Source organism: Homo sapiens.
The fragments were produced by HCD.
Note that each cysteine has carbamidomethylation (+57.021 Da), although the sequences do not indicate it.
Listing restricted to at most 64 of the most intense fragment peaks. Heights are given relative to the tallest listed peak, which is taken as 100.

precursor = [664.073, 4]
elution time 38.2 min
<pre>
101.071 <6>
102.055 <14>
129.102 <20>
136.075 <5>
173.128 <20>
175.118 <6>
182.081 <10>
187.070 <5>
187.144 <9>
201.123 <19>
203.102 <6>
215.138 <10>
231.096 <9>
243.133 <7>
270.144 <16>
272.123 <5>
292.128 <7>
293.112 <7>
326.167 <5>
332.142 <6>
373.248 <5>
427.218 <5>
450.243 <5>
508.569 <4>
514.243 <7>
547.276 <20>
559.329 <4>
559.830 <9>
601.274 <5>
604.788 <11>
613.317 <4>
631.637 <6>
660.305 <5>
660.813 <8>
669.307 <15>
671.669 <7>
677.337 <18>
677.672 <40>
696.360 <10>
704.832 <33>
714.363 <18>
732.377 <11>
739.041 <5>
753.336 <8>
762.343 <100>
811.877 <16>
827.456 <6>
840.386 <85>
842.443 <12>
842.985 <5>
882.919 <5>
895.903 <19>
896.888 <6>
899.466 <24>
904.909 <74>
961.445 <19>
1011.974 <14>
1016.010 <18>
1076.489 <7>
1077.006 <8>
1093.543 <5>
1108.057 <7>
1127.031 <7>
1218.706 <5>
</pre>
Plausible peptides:
1. LSSLTETIEGVDAEDGHGPGEQQKR (confidence 99%)
Mods: none | Monoisotopic mass: 2652.2627 Da | Matched intensity: 74% | Organism: Homo sapiens | Precursor neutral mass: 2652.263 Da
Assignments: [(175.118, "y1+"), (559.329, "y4+"), (842.443, "y7+"), (899.466, "y8+"), (450.243, "y8++"), (1093.543, "y10+"), (547.276, "y10++"), (604.788, "y11++"), (669.307, "y12++"), (704.832, "y13++"), (762.343, "y14++"), (508.569, "y14+++"), (811.877, "y15++"), (840.386, "y16++"), (904.909, "y17++"), (961.445, "y18++"), (1011.974, "y19++"), (1076.489, "y20++"), (1127.031, "y21++"), (201.123, "b2+"), (732.377, "b7+"), (660.305, "y12-H2O++"), (753.336, "y14-H2O++"), (895.903, "y17-H2O++"), (270.144, "b3-H2O+"), (613.317, "b6-H2O+"), (714.363, "b7-H2O+"), (827.456, "b8-H2O+"), (173.128, "a2+"), (187.070, "internal EG"), (187.144, "internal LT-CO"), (203.102, "internal TE-CO"), (215.138, "internal LT"), (231.096, "internal TE"), (243.133, "internal IE"), (272.123, "internal GVD"), (332.142, "internal TET"), (101.071, "imm. Q"), (102.055, "imm. E")]